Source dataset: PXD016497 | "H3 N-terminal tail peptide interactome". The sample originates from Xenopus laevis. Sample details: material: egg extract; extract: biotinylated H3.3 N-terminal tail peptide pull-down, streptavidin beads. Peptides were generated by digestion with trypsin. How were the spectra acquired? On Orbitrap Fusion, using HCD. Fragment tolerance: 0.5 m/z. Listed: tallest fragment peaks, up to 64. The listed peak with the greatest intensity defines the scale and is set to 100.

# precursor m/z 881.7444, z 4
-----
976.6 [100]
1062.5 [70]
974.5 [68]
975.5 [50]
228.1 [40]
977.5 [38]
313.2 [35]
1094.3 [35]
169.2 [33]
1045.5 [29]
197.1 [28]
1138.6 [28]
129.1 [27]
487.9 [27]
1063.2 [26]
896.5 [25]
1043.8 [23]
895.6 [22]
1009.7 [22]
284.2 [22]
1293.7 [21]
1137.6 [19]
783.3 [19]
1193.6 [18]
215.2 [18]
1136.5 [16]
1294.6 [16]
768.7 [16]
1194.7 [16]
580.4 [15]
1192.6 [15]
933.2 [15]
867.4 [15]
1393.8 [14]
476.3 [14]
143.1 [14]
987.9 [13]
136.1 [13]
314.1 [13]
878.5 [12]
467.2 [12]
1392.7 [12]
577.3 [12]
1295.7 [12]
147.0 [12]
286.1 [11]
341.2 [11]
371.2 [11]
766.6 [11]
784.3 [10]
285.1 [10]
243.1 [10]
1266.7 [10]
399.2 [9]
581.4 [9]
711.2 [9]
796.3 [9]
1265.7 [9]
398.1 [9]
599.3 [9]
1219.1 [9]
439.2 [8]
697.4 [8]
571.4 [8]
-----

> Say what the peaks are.
147.0 [y1 +K], 476.3 [y4 +TEV], 577.3 [y5 +T], 439.2 [y8++ +SNV], 974.5 [y9 +P], 487.9 [y9++], 1045.5 [y10 +A], 1192.6 [y11 +F], 1293.7 [y12 +T], 1392.7 [y13 +V], 711.2 [y20+++], 976.6 [y28+++], 228.1 [b3 +IGG], 341.2 [b4 +I], 398.1 [b5 +G], 1393.8 [b15], 867.4 [b18++ +VLK], 129.1 [y1-H2O], 580.4 [b7-H2O], 1266.7 [b26-H2O++], 143.1 [a2], 313.2 [a4], 975.5 [y9 isotope], 1294.6 [y12 isotope]

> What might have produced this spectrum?
IGGIGTVPVGRVETGVLKPGMIVTFAPSNVTTEVK (0.99)